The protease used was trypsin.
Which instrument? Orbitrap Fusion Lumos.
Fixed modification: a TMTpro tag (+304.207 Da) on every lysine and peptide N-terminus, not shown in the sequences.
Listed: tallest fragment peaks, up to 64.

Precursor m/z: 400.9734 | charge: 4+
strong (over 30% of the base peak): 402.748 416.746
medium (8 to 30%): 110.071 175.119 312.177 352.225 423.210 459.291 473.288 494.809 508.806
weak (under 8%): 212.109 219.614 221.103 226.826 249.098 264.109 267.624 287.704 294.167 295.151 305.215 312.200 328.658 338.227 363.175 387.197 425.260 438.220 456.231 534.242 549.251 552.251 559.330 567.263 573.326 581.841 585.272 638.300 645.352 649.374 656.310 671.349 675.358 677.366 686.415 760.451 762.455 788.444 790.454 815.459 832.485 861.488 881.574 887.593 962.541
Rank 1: none found
Observed mass: 1599.864 Da